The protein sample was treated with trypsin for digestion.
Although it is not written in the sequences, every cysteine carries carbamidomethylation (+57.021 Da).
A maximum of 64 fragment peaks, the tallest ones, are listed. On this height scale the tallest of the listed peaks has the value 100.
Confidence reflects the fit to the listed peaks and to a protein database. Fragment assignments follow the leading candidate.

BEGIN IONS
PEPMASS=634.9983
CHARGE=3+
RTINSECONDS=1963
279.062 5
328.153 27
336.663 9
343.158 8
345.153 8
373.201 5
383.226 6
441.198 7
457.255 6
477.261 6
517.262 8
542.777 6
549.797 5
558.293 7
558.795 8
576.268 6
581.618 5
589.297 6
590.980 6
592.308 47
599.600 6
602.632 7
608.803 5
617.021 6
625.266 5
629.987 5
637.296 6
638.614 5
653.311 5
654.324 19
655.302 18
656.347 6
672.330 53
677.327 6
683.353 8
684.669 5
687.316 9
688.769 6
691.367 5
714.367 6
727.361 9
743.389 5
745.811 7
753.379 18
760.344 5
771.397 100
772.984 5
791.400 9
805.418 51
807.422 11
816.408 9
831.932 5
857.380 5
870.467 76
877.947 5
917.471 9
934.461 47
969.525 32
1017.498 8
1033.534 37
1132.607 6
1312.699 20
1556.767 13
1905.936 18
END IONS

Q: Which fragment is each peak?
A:
328.15	b6-NH3++
336.66	b6++
343.16	int. VEN
517.26	y9++
549.80	b10++
558.29	y10-NH3++
558.80	y10-NH3++ 13C
592.31	y5
654.32	b6-H2O
655.30	b6-NH3
656.35	b12++
672.33	b6
691.37	y6
753.38	b7-H2O
771.40	b7
805.42	y7
870.47	b8
934.46	y8
969.53	b9
1033.53	y9
1132.61	y10
1556.77	b14

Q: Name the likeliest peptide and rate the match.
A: NVKDNTVVVENVNMVTK
Conf.: 99%

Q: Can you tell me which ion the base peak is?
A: The signal at m/z 771.397 is annotated b7: the first 7 residues (NVKDNTV), charge 1+.

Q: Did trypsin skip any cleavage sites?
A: 1 missed: after K3.

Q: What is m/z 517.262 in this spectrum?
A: The peak at m/z 517.262 belongs to y9++, i.e. the last 9 residues (VENVNMVTK), charge 2+.

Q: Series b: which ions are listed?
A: b6, b7, b8, b9, b10, b12 and b14.